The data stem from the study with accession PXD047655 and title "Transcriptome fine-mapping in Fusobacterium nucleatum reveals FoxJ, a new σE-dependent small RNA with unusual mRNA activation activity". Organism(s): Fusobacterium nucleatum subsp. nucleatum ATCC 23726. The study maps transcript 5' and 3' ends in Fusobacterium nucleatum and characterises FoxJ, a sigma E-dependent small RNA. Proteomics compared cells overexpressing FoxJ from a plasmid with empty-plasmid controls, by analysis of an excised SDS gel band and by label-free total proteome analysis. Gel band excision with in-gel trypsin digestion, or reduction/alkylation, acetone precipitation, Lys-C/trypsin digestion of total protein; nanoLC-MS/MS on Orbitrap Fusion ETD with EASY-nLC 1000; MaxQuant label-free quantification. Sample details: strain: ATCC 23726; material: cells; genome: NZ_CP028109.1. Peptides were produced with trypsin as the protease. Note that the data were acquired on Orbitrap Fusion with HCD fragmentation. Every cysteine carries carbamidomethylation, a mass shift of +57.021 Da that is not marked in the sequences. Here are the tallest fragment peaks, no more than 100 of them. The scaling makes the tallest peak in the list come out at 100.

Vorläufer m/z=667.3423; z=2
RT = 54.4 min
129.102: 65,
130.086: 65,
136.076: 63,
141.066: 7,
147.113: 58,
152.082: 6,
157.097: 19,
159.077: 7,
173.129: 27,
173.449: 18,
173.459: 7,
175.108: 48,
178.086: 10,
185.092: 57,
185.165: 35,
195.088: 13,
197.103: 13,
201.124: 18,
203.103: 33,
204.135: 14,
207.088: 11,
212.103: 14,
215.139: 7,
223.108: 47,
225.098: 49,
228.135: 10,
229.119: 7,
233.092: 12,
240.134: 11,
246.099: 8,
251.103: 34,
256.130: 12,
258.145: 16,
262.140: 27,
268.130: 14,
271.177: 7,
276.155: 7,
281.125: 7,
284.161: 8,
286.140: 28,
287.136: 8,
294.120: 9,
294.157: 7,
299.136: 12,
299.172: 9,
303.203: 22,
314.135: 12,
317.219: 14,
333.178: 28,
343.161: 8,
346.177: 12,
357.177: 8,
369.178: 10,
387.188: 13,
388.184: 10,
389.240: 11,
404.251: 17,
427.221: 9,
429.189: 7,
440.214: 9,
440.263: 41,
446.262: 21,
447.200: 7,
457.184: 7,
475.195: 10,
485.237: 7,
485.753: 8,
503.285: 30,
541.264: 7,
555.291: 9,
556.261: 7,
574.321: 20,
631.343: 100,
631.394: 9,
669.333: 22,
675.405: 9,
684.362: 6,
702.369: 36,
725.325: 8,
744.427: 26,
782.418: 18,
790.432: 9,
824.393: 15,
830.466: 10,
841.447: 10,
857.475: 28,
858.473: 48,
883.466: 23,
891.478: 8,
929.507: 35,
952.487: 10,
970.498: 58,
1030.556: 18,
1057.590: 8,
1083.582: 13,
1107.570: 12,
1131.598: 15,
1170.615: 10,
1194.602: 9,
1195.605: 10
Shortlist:
1) YSISTLNDHGVK - 99%
Modifications: none
Formula: C58H92N16O20
Calculated mass: 1332.6674 Da
Error: +2.0 ppm
Bonds covered: 10 of 11
Protein: D-galactose/methyl-galactoside binding periplasmic protein MglB (mglB, D5RD12)
Position in protein: 196-207
Measured neutral mass: 1332.670 Da
Residues whose order the peaks leave open: G10-V11
Peak assignments: {"y1-18": 129.10, "y1-17": 130.09, "Y immonium": 136.08, "y1": 147.11, "a2": 223.11, "b2-18": 233.09, "b2": 251.10, "internal-HGV": 294.16, "y3": 303.20, "internal-LND": 343.16, "b3-18": 346.18, "y4": 440.26, "y9^2+": 485.75, "y5": 555.29, "y6": 669.33, "y7": 782.42, "y8": 883.47, "y9-18": 952.49, "y9": 970.50, "y10": 1083.58, "y11": 1170.62}
Another precursor seems to contribute: HSSYPNSLEGLK [z=2] - b2 225.10, y3 317.22, y4 446.26, b4 475.20, y8 857.48, y10 1107.57, y11 1194.60